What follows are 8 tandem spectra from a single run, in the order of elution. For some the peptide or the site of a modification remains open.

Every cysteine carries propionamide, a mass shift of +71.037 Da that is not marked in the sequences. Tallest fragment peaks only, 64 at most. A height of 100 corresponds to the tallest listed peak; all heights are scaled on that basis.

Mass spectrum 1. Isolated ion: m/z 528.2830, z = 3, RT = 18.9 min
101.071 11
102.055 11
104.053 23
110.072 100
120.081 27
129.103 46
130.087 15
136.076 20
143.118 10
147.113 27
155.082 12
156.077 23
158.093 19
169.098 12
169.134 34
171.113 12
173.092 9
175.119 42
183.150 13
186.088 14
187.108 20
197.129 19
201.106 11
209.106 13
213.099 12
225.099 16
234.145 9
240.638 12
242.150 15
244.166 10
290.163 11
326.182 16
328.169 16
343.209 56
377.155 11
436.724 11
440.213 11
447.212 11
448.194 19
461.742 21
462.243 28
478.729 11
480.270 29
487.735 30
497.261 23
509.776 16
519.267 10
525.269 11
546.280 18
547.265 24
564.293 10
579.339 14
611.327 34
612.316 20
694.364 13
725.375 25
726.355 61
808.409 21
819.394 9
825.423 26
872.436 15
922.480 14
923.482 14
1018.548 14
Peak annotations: y(1) (175.119), y(3) (343.209), y(4) (480.270), y(4)++ (240.638), y(5) (579.339), y(6) (694.364), y(7) (808.409), y(9) (1018.548), y(9)++ (509.776), b(5) (564.293), y(1)-NH3 (158.093), y(3)-NH3 (326.182), b(3)-NH3 (377.155), b(4)-H2O (447.212), b(4)-NH3 (448.194), b(5)-H2O (546.280), b(5)-NH3 (547.265), a(1) (101.071), internal PLND (440.213), imm(H) (110.072)
Candidates:
1. QQHAVPLNDVHPAR picked at isotope +1	almost certain
Bonds covered: 7 of 13
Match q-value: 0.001
Order taken from the database: Q1-V5, P6-L7, P12-A13

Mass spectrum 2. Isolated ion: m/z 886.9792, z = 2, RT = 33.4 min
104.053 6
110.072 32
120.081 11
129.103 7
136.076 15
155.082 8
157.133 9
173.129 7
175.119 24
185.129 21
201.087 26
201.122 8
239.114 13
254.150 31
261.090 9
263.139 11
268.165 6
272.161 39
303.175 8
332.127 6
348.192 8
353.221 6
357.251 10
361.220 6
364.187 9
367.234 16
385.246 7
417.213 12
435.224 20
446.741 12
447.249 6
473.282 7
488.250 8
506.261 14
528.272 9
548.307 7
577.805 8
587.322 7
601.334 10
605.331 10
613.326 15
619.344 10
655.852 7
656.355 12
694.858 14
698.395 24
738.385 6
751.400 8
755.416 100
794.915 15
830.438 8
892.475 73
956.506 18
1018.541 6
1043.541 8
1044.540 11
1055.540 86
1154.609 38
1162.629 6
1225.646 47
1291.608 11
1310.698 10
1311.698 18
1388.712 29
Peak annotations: y(1) (175.119), y(2) (303.175), y(4) (473.282), y(6) (698.395), y(7) (755.416), y(8) (892.475), y(8)++ (446.741), y(9) (1055.540), y(9)++ (528.272), y(10) (1154.609), y(10)++ (577.805), y(11) (1225.646), y(11)++ (613.326), y(12) (1388.712), y(12)++ (694.858), y(13)++ (751.400), y(14)++ (794.915), y(15)++ (830.438), b(2) (185.129), b(3) (272.161), b(4) (385.246), b(5) (548.307), b(6) (619.344), b(9) (1018.541), y(7)-NH3 (738.385), b(3)-H2O (254.150), b(4)-H2O (367.234), a(2) (157.133), a(4) (357.251), internal GP (155.082), internal SL-CO (173.129), internal SL (201.122), internal VY (263.139), internal LYA (348.192), internal SLY (364.187), internal ASLY (435.224), imm(H) (110.072), imm(Y) (136.076)
Candidates:
1. IASLYAVYHGPQGLQR	almost certain
Bonds covered: 13 of 15
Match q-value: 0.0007
Order taken from the database: P11-Q12, G13-L14

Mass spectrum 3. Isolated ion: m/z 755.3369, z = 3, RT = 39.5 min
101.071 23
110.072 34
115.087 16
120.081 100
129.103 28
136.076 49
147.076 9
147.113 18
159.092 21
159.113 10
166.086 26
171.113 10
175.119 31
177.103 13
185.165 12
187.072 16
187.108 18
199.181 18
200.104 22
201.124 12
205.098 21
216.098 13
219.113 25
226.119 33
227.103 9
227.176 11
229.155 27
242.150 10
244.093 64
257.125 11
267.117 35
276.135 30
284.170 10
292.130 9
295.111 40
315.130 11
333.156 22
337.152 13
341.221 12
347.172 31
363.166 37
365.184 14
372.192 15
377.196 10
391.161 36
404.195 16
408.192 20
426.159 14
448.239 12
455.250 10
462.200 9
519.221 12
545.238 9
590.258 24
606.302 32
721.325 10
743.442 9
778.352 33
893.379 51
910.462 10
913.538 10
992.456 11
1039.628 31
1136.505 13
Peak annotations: y(1) (175.119), y(3) (377.196), y(4) (448.239), y(6) (606.302), y(7) (721.325), y(8) (778.352), y(9) (893.379), y(10) (992.456), y(12) (1136.505), b(2) (295.111), b(3) (408.192), a(2) (267.117), internal FGS (292.130), imm(Q) (101.071), imm(F) (120.081), imm(Y) (136.076)
Candidates:
1. YMLVDGQGN(deam)FGSVDGDSAAAMR picked at isotope +2	about even
2. YMLVDGQ(deam)GNFGSVDGDSAAAMR picked at isotope +2	less likely
3. YMLVDGQGNFGSVDGDSAAAMR picked at isotope +3	less likely
A deamidated peptide is hard to tell from a heavier isotope of the unmodified one.

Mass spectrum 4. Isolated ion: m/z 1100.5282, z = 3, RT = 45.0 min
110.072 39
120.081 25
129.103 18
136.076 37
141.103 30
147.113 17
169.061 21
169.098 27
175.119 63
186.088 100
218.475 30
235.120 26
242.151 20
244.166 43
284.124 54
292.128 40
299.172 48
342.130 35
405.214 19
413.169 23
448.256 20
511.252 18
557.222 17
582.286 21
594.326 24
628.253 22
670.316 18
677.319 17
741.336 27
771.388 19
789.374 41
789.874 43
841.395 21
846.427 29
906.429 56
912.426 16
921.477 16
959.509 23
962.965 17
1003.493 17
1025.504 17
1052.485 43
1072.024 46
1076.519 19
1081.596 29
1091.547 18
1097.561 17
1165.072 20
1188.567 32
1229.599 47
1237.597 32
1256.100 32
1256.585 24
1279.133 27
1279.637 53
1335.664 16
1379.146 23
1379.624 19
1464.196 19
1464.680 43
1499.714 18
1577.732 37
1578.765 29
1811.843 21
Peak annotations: y(1) (175.119), y(9) (1052.485), y(11) (1237.597), y(14) (1577.732), y(14)++ (789.374), y(16) (1811.843), y(16)++ (906.429), y(17)++ (962.965), y(19)++ (1072.024), y(21)++ (1165.072), y(22)++ (1229.599), y(23)++ (1279.133), y(24)++ (1335.664), b(2) (169.098), b(4) (413.169), b(6) (628.253), b(7) (741.336), y(10)-NH3++ (582.286), a(2) (141.103), internal PED (342.130), internal SVFA (405.214), internal PEDSQ (557.222), imm(H) (110.072), imm(F) (120.081), imm(Y) (136.076), y(14)++ iso1 (789.874), y(23)++ iso1 (1279.637)
Candidates:
1. APEDSQLVESVFALPHPQDGKPVYGMSQDR picked at isotope +2	more likely than not
2. APEDSQ(deam)LVESVFALPHPQDGKPVYGMSQDR picked at isotope +1	less likely
A deamidated peptide is hard to tell from a heavier isotope of the unmodified one.

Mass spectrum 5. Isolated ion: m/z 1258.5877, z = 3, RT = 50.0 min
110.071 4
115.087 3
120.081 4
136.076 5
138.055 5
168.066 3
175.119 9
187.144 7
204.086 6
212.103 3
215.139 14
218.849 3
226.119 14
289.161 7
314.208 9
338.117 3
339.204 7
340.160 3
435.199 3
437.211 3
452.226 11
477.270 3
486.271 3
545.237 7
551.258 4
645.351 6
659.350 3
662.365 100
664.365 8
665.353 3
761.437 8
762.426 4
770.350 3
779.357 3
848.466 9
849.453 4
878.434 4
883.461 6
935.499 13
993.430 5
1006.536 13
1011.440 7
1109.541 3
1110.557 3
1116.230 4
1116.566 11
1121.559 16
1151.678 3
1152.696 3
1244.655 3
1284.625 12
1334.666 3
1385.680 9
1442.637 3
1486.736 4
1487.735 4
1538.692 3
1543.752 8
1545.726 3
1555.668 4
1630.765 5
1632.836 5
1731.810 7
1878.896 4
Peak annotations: y(1) (175.119), y(2) (289.161), y(3) (452.226), y(5) (662.365), y(6) (761.437), y(7) (848.466), y(8) (935.499), y(9) (1006.536), y(10) (1121.559), y(11) (1284.625), y(12) (1385.680), y(13) (1486.736), y(14) (1543.752), y(15) (1630.765), y(16) (1731.810), y(17) (1878.896), y(20)++ (1109.541), b(2) (215.139), b(3) (314.208), b(4) (477.270), b(9) (1011.440), b(14) (1555.668), y(3)-NH3 (435.199), b(9)-H2O (993.430), a(2) (187.144), internal NP (212.103), internal YC (338.117), internal PEGFN (545.237), imm(F) (120.081), imm(Y) (136.076), y(13) iso1 (1487.735)
Candidates:
1. TLVYCSEGSPEGFNPQ(deam)LFTSGTTYDASSVPIYNR picked at isotope +1	more likely than not
2. TLVYCSEGSPEGFNPQLFTSGTTYDASSVPIYNR picked at isotope +2	less likely
A deamidated peptide is hard to tell from a heavier isotope of the unmodified one.

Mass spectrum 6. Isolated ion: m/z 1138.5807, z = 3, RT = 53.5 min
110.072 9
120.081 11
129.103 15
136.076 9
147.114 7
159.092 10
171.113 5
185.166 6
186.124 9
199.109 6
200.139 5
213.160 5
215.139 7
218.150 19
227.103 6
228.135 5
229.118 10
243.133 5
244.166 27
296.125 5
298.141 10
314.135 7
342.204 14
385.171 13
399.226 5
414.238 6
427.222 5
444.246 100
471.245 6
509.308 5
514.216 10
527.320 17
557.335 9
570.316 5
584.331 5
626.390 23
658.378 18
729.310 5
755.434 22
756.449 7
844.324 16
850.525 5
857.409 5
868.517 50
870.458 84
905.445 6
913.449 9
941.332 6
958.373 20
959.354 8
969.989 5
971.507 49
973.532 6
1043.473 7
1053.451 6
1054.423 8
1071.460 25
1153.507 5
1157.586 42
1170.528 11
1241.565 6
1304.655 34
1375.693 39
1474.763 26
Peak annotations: y(1) (147.114), y(2) (218.150), y(4) (444.246), y(5) (557.335), y(6) (658.378), y(8) (870.458), y(9) (971.507), y(10) (1157.586), y(11) (1304.655), y(12) (1375.693), y(13) (1474.763), b(2) (186.124), b(4) (414.238), b(5) (527.320), b(6) (626.390), b(7) (755.434), b(8) (868.517), b(17)++ (913.449), b(18)++ (969.989), y(1)-H2O (129.103), y(2)-H2O (200.139), y(4)-NH3 (427.222), b(4)-NH3++ (199.109), b(5)-H2O (509.308), internal VA (171.113), internal LV-CO (185.166), internal LV (213.160), internal TL (215.139), internal PE (227.103), internal NI (228.135), internal VE (229.118), internal EL (243.133), internal TPD-H2O (296.125), internal PEA (298.141), internal TPD (314.135), internal VEL (342.204), internal PTAD (385.171), internal ELVE (471.245), internal PTADE (514.216), imm(F) (120.081), imm(W) (159.092)
Candidates:
1. GKVELVEIPTADETNDNIVAFWTPDTLPEAK picked at isotope +1	almost certain
Bonds covered: 18 of 30
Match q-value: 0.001
Order taken from the database: G1-K2, V3-E4, P9-N17, P24-D25, P28-E29

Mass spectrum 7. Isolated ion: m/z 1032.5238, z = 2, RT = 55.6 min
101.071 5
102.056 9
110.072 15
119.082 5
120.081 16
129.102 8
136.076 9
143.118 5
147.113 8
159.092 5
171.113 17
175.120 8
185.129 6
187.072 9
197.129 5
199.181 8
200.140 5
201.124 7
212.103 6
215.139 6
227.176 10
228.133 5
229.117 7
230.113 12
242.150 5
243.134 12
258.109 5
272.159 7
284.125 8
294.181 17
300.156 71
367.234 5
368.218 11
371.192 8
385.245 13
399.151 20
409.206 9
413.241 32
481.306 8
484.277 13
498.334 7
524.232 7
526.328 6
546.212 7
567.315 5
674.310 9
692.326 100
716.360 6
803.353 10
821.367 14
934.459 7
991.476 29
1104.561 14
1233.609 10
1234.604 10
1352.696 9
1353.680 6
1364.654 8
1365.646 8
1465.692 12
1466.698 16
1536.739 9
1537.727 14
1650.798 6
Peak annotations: y(1) (147.113), y(2) (294.181), y(3) (409.206), y(4) (524.232), y(6) (692.326), y(7) (821.367), y(8) (934.459), y(9) (991.476), y(10) (1104.561), y(11) (1233.609), y(12) (1364.654), y(13) (1465.692), y(14) (1536.739), b(2) (171.113), b(3) (300.156), b(4) (413.241), b(5) (526.328), y(1)-H2O (129.102), y(6)-H2O (674.310), y(7)-H2O (803.353), a(2) (143.118), a(3) (272.159), a(4) (385.245), a(5) (498.334), internal LA (185.129), internal GE (187.072), internal LL-CO (199.181), internal EL-CO (215.139), internal LL (227.176), internal EL (243.134), internal PAD (284.125), internal PADD (399.151), imm(E) (102.056), imm(F) (120.081), y(11) iso1 (1234.604), y(12) iso1 (1365.646), y(13) iso1 (1466.698)
Candidates:
1. LGELLATMELGLEPADDFK picked at isotope +2	almost certain
Bonds covered: 16 of 18
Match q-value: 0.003
Order taken from the database: L1-G2, P14-A15

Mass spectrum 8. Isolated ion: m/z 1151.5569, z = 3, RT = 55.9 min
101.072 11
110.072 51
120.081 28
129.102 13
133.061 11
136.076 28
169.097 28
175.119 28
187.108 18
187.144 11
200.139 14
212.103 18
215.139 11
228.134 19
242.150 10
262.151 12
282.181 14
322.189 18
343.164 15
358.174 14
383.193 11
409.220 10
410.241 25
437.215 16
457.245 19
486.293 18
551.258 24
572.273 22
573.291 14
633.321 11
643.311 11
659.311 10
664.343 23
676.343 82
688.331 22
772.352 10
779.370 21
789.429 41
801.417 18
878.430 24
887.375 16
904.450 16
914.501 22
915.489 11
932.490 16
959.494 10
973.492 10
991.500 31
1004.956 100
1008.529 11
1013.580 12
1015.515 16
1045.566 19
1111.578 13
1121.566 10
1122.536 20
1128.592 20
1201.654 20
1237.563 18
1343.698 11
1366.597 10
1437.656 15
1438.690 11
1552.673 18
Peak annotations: y(1) (175.119), y(2) (322.189), y(5) (676.343), y(6) (789.429), y(7) (904.450), y(8) (991.500), y(9) (1122.536), y(10) (1237.563), y(11) (1366.597), y(12) (1437.656), y(13) (1552.673), y(17)++ (1004.956), b(4) (383.193), b(9) (1015.515), b(10) (1128.592), y(5)-NH3 (659.311), y(8)-H2O (973.492), b(10)-NH3 (1111.578), a(2) (187.108), internal PA (169.097), internal NP (212.103), internal IQ (242.150), internal PAI (282.181), internal PAIQ (410.241), internal PPYV (457.245), internal PPYVD (572.273), internal PPYVDA (643.311), internal PAIQYD (688.331), imm(Q) (101.072), imm(F) (120.081), imm(Y) (136.076)
Candidates:
1. DVPAIQYDLIVTNPPYVDAEDMSDLPQEFR picked at isotope +2	highly likely
Bonds covered: 15 of 29
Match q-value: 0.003
Order taken from the database: D1-A4, I5-L9, V11-N13, P14-V17, P26-E28

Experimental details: The proteins underwent trypsin digestion. Instrument: Q Exactive.